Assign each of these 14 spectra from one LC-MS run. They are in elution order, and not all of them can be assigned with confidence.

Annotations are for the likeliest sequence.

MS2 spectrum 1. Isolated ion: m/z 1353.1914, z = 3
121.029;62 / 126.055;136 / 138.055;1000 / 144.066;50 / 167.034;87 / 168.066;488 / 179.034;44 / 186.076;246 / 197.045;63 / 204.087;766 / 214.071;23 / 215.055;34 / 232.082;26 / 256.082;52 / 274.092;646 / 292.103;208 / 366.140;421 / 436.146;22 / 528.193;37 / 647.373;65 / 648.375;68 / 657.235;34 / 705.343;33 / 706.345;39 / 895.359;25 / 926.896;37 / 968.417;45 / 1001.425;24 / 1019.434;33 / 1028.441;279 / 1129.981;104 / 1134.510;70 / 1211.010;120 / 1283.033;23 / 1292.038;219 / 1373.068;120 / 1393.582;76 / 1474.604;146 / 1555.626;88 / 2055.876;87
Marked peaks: none made
Peptide: no reliable match

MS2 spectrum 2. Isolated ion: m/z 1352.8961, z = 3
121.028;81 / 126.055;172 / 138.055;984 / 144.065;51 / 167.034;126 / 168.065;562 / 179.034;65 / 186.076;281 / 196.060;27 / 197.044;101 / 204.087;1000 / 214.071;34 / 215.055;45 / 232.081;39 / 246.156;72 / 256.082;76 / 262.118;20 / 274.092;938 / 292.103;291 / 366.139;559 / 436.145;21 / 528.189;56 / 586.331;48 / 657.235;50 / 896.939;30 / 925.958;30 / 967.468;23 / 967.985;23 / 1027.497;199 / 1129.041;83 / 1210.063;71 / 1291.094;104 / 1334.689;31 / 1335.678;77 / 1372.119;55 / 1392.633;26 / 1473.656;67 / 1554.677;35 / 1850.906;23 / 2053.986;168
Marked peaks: none made
Peptide: unknown

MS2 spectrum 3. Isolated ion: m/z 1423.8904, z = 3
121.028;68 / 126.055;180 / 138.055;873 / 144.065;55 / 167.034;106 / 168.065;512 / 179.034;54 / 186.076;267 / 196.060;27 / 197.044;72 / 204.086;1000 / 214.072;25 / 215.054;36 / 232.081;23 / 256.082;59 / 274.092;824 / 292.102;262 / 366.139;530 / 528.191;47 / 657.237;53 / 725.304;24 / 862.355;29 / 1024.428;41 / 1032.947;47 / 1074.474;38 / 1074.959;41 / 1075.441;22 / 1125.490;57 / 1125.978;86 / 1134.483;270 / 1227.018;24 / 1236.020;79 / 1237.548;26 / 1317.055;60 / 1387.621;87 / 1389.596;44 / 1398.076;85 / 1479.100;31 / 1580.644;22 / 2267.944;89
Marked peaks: none made
Peptide: no reliable match

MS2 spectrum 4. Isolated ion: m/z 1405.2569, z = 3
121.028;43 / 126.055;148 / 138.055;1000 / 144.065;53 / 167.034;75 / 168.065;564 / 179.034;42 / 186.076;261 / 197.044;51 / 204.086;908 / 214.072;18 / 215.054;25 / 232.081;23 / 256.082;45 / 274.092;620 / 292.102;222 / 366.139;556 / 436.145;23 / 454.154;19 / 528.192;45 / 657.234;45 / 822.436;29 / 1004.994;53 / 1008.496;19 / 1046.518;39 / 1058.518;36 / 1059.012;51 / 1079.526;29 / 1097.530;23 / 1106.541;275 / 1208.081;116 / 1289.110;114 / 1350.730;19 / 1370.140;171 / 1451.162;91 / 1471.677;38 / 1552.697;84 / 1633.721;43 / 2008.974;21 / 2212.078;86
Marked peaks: none made
Peptide: unassigned

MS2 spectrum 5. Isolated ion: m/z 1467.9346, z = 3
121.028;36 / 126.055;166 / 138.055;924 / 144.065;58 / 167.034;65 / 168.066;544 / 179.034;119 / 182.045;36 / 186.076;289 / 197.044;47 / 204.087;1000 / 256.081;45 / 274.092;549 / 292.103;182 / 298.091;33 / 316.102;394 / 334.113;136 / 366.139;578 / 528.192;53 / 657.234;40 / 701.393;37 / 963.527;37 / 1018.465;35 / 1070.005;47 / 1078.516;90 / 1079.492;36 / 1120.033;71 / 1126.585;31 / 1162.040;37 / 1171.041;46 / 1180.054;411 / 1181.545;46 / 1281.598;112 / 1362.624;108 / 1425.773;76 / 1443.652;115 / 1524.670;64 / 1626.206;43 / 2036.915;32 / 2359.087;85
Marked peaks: none made
Peptide: unassigned

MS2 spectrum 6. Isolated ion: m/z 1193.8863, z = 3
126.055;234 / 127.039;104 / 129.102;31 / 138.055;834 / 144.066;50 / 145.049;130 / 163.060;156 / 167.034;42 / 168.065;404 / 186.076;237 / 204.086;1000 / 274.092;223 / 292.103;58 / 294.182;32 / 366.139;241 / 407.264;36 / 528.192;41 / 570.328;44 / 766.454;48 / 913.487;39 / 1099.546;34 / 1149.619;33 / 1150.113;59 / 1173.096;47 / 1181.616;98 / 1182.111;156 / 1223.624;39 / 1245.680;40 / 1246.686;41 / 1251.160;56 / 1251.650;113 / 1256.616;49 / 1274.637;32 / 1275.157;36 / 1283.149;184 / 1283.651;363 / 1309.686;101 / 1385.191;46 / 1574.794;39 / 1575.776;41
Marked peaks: 294.182 [y2 +FK] | 407.264 [y3 +L] | 570.328 [y4 +Y] | 766.454 [y6 +PV] | 913.487 [y7 +M[Oxidation]] | 1099.546 [y9 +AD] | 1309.686 [y11 +PI] | 129.102 [y1-H2O] | 1245.680 [b11-H2O] | 138.055 [HexNAc fragment] | 144.066 [HexNAc fragment] | 168.065 [HexNAc-2H2O] | 186.076 [HexNAc-H2O] | 204.086 [HexNAc] | 366.139 [HexHexNAc] | 528.192 [Hex2HexNAc] | 1181.616 [Y0^2] | 1283.149 [Y1^2] | 1182.111 [Y0^2 iso1] | 1246.686 [b11-H2O iso1] | 1283.651 [Y1^2 iso1]
Peptide: VKAVYYNNTPIADM[Oxidation]PVYLFK, glycosylated (about 1216 Da of glycan, composition uncertain), taking the precursor as the M+1 isotope peak
Reliability: 90%

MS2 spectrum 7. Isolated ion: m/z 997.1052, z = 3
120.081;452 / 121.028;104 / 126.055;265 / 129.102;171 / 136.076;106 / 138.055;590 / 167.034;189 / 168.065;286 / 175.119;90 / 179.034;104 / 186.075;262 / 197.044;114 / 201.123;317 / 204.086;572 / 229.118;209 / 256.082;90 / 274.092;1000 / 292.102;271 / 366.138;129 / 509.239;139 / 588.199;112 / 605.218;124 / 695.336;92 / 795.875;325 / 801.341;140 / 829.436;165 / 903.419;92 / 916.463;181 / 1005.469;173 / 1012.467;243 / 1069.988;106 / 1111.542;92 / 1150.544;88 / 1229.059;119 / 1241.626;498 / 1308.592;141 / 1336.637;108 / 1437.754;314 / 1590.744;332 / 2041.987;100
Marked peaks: none made
Peptide: no peptide assigned

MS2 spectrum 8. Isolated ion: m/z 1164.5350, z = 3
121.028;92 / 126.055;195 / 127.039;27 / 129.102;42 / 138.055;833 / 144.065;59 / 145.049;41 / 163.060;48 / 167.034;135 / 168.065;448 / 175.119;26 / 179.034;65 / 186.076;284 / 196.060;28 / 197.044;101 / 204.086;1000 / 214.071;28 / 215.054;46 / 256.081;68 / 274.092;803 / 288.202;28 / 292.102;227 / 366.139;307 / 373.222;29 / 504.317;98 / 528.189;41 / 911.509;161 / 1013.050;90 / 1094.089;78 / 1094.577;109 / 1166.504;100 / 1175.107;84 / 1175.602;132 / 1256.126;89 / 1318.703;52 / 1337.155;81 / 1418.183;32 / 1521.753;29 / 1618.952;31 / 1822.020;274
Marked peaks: 175.119 [y1 +R] | 373.222 [y3 +TP] | 504.317 [b4] | 138.055 [HexNAc fragment] | 144.065 [HexNAc fragment] | 168.065 [HexNAc-2H2O] | 186.076 [HexNAc-H2O] | 204.086 [HexNAc] | 274.092 [NeuAc-H2O] | 292.102 [NeuAc] | 366.139 [HexHexNAc] | 528.189 [Hex2HexNAc] | 911.509 [Y1^2] | 1013.050 [Y2^2] | 1094.089 [Y3^2] | 1175.107 [Y4^2] | 1256.126 [Y5^2] | 1618.952 [Y0] | 1822.020 [Y1] | 1175.602 [Y4^2 iso1]
Peptide: KYVLPAFN[Glycan:HexNAc3Hex6NeuAc1]VTLTPR
Reliability: 90%
Formula: C148H239N23O72
Theoretical neutral mass: 3490.5747 Da
Bonds covered: 3 of 13
Taxon: Dicentrarchus labrax

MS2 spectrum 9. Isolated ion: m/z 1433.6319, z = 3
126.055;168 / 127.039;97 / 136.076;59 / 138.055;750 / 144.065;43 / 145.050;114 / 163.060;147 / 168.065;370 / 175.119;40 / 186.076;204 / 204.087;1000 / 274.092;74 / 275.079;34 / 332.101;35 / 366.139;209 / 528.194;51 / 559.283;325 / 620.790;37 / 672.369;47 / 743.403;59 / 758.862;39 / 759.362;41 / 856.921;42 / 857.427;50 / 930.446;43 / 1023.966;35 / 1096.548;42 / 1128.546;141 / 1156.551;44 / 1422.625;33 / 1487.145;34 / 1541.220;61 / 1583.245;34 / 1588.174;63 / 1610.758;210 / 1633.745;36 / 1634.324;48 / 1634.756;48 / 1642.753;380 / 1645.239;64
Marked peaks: 175.119 [y1 +R] | 620.790 [y10^2] | 758.862 [y12^2 +YL] | 856.921 [y14^2 +PV] | 930.446 [y15^2 +M[Oxidation]] | 1128.546 [y19^2] | 1096.548 [y19-CH4SO^2] | 138.055 [HexNAc fragment] | 144.065 [HexNAc fragment] | 168.065 [HexNAc-2H2O] | 186.076 [HexNAc-H2O] | 204.087 [HexNAc] | 366.139 [HexHexNAc] | 528.194 [Hex2HexNAc] | 1541.220 [Y0^2] | 1642.753 [Y1^2] | 136.076 [immonium Y] | 759.362 [y12^2 iso1] | 857.427 [y14^2 iso1]
Peptide: AVYYNNTPIADM[Oxidation]PVYLFEGESWSSRR carrying about 1216 Da of N-glycan of unsettled composition, taking the precursor as the M+1 isotope peak
Reliability: 90%

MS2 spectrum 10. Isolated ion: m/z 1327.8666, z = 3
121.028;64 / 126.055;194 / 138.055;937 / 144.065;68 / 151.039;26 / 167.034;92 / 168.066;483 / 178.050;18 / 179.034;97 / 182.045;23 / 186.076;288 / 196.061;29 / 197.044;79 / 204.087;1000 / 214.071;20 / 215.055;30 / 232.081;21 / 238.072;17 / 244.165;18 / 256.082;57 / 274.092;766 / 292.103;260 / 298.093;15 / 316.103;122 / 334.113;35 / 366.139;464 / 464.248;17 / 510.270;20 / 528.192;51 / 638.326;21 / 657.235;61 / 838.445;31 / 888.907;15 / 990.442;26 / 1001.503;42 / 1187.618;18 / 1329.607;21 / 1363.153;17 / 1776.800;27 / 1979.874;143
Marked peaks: 510.270 [y4] | 638.326 [y5 +Q] | 838.445 [y7 +SL] | 1001.503 [y8 +Y] | 1187.618 [y10 +SV] | 138.055 [HexNAc fragment] | 144.065 [HexNAc fragment] | 168.066 [HexNAc-2H2O] | 186.076 [HexNAc-H2O] | 204.087 [HexNAc] | 274.092 [NeuAc-H2O] | 292.103 [NeuAc] | 366.139 [HexHexNAc] | 528.192 [Hex2HexNAc] | 657.235 [HexHexNAcNeuAc] | 888.907 [Y0^2] | 990.442 [Y1^2] | 1776.800 [Y0] | 1979.874 [Y1]
Peptide: SEN[Glycan:HexNAc4Hex5NeuAc2]GSDSVYSLQFTSR
Reliability: 90%
Formula: C158H249N27O91
Theoretical neutral mass: 3980.5687 Da
Bonds covered: 5 of 15
Taxon: Dicentrarchus labrax

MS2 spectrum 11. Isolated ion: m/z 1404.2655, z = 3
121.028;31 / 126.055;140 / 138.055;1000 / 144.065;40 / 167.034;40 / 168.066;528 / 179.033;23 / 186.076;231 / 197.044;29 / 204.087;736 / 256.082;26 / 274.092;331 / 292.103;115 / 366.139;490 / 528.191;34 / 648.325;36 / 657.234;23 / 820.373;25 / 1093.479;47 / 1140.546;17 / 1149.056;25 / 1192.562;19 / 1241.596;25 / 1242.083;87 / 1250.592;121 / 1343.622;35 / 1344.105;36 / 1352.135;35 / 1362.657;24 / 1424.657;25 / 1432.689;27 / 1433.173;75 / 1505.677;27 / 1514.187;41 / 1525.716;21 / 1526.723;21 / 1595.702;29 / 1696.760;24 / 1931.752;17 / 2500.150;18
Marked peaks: 648.325 [y5] | 820.373 [y7 +GD] | 1093.479 [y9 +SW] | 1192.562 [y10 +V] | 1362.657 [y12 +GL] | 1525.716 [y13 +Y] | 138.055 [HexNAc fragment] | 144.065 [HexNAc fragment] | 168.066 [HexNAc-2H2O] | 186.076 [HexNAc-H2O] | 204.087 [HexNAc] | 274.092 [NeuAc-H2O] | 292.103 [NeuAc] | 366.139 [HexHexNAc] | 528.191 [Hex2HexNAc] | 657.234 [HexHexNAcNeuAc] | 1149.056 [Y0^2] | 1250.592 [Y1^2] | 1352.135 [Y2^2] | 1433.173 [Y3^2] | 1514.187 [Y4^2] | 2500.150 [Y1] | 1526.723 [y13 iso1]
Peptide: QN[Glycan:HexNAc4Hex5NeuAc1]STDIIYGLVSWGDQC[Carbamidomethyl]GRK
Reliability: 90%
Formula: C171H272N34O86S
Theoretical neutral mass: 4209.7677 Da
Bonds covered: 6 of 19

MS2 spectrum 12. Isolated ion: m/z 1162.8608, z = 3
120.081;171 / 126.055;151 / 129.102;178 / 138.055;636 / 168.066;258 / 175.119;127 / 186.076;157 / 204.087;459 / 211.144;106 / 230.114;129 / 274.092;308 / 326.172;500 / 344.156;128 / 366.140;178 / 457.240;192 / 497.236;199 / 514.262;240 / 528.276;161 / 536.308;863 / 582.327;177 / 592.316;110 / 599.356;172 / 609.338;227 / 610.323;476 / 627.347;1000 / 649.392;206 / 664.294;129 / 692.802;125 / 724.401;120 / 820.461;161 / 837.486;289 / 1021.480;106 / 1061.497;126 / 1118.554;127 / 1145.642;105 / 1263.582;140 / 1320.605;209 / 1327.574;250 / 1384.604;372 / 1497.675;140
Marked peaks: none made
Peptide: no confident match

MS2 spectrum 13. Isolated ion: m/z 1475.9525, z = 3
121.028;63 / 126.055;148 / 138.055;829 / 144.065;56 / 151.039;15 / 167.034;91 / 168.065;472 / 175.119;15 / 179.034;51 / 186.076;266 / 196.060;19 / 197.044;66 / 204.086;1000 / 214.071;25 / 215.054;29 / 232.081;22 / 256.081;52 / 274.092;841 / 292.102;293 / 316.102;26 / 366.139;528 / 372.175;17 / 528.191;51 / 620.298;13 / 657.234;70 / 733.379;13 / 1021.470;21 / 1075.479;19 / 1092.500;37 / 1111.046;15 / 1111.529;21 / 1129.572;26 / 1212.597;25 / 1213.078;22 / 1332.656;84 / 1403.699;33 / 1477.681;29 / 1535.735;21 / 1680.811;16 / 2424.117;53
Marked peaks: 175.119 [y1 +R] | 1129.572 [y10] | 372.175 [b3 +IEE] | 1021.470 [b8] | 1092.500 [b9 +A] | 1075.479 [b9-NH3] | 138.055 [HexNAc fragment] | 144.065 [HexNAc fragment] | 168.065 [HexNAc-2H2O] | 186.076 [HexNAc-H2O] | 204.086 [HexNAc] | 274.092 [NeuAc-H2O] | 292.102 [NeuAc] | 366.139 [HexHexNAc] | 528.191 [Hex2HexNAc] | 657.234 [HexHexNAcNeuAc] | 1111.046 [Y0^2] | 1212.597 [Y1^2] | 2424.117 [Y1]
Peptide: IEEVSWNYAPSGMNIIQN[Glycan:HexNAc4Hex5NeuAc2]R
Reliability: 90%
Formula: C181H285N33O92S
Theoretical neutral mass: 4424.8358 Da
Bonds covered: 4 of 18
Taxon: Dicentrarchus labrax

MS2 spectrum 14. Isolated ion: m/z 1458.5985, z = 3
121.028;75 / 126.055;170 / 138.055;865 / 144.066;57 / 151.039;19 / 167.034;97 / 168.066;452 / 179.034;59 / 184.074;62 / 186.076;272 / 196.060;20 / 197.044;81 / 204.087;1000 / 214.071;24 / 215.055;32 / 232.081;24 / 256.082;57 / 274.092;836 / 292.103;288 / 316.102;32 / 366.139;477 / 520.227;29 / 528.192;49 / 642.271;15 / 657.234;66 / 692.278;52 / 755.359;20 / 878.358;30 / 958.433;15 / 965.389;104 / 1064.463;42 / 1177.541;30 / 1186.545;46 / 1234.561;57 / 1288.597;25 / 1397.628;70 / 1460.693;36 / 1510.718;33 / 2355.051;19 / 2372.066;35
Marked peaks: none made
Peptide: none found

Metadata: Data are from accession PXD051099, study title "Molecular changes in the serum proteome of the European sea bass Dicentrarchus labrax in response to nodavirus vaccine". This sample is of Dicentrarchus labrax origin. Serum proteins run briefly into SDS-PAGE, excised as a single band, trypsin digested; peptides separated by reverse-phase nanoLC (Vanquish Neo) and analysed label-free on an Orbitrap Exploris 480. The sample: material: blood serum. Enzymatic digestion was performed using trypsin. MS/MS acquired on Orbitrap Exploris 480.